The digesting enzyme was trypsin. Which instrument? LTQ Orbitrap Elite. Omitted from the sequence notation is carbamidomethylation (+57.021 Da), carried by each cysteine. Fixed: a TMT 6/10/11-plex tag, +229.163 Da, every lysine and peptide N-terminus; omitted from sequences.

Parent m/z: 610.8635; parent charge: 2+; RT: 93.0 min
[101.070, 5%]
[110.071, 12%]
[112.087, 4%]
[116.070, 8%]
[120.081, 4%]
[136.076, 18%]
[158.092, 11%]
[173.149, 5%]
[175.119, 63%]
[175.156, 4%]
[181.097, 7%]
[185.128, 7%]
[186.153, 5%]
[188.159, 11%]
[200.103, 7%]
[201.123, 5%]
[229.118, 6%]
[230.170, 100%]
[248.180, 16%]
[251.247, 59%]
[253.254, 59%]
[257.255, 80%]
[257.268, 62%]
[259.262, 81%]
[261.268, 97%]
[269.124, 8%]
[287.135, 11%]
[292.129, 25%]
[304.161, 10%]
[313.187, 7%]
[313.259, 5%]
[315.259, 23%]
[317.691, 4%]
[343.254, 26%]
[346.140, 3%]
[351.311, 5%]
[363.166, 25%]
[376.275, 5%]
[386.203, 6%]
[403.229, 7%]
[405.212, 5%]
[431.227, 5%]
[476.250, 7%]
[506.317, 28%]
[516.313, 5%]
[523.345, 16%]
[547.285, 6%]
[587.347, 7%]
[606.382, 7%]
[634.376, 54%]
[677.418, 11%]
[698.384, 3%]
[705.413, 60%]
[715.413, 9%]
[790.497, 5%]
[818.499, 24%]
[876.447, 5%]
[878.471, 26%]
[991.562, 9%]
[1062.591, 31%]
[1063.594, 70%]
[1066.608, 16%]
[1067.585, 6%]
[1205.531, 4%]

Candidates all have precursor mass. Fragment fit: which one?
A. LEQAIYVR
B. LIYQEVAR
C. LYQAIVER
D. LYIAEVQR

Selected: C, LYQAIVER.

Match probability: 99%
Peak labels: imm Q at 101.070 | imm R-NH3 at 112.087 | imm Y at 136.076 | y1-NH3 at 158.092 | y1 at 175.119 | cleaved tag at 230.170 | y2-NH3 at 287.135 | y2 at 304.161 | internal-QAI at 313.187 | a1 at 315.259 | b1 at 343.254 | internal-YQA at 363.166 | y3-NH3 at 386.203 | y3 at 403.229 | y7-NH3++ at 431.227 | internal-YQAI at 476.250 | b2 at 506.317 | y4 at 516.313 | y5 at 587.347 | a3 at 606.382 | b3 at 634.376 | a4 at 677.418 | y6-NH3 at 698.384 | b4 at 705.413 | y6 at 715.413 | a5 at 790.497 | b5 at 818.499 | y7 at 878.471